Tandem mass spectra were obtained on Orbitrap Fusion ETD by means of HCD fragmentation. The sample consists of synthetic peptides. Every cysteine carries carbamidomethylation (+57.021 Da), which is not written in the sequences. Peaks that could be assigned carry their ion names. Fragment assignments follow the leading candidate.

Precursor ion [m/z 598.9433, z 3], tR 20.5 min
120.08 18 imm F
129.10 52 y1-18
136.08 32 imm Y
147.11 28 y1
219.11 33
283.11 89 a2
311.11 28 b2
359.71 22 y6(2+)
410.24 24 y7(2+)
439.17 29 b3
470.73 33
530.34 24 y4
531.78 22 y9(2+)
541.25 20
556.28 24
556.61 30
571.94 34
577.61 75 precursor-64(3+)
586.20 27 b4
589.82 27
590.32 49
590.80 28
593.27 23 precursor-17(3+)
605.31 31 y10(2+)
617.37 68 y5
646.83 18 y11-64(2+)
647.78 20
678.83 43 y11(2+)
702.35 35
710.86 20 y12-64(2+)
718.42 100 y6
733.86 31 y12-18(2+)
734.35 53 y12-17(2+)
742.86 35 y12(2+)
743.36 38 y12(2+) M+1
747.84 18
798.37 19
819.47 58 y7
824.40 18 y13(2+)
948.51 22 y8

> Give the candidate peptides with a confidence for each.
M(+15.99)YQM(+15.99)FNETTSQVRK
Chance of being right: 0.99

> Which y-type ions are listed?
y1, y4, y5, y6, y7, y8, y9, y10, y11, y12 and y13.

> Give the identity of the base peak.
You are looking at y6 at m/z 718.42, which corresponds to the last 6 residues (TSQVRK), charge 1+.

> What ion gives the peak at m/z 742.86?
The peak at m/z 742.86 is assigned to y12(2+), which represents the last 12 residues (QMFNETTSQVRK), charge 2+.